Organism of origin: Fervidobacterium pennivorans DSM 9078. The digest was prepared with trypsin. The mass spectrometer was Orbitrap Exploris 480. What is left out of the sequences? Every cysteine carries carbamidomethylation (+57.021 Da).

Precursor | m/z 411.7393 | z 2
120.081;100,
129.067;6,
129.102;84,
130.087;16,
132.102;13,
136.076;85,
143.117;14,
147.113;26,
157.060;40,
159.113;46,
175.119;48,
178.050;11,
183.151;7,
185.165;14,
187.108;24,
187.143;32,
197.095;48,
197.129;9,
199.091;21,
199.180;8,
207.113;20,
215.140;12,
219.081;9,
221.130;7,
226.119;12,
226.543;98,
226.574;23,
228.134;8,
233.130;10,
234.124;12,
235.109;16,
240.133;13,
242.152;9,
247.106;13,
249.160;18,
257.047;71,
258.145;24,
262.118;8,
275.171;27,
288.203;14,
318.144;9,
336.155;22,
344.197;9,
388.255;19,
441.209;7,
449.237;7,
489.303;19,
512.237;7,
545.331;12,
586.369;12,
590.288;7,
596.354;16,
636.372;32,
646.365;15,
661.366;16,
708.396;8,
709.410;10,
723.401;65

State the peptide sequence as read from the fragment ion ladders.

Neutral precursor mass: 821.464 Da, from m/z 411.7393 at charge 2+.

y series, read from the C-terminus, starting from water plus a proton (19.018):
y1 147.113: +128.095 = K
y2 275.171: +128.058 = Q
y3 388.255: +113.084 = L/I
y4 489.303: +101.048 = T
y5 636.372: +147.069 = F
y6 723.401: +87.029 = S
The whole peptide (MH+) lies 99.07 above the last y ion, matching V

The matching sequence is VSFTLQK, which has a calculated mass of 821.465 Da. The steps do not tell L from I, so the letters chosen there are not shown by the ladders.

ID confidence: 0.99
Annotated peaks:
* 120.08 = F immonium
* 129.10 = y1-H2O
* 130.09 = y1-NH3
* 147.11 = y1
* 159.11 = a2
* 187.11 = b2
* 258.15 = y2-NH3
* 275.17 = y2
* 318.14 = internal SFT-H2O
* 336.16 = internal SFT
* 388.26 = y3
* 449.24 = internal SFTL
* 489.30 = y4
* 636.37 = y5
* 723.40 = y6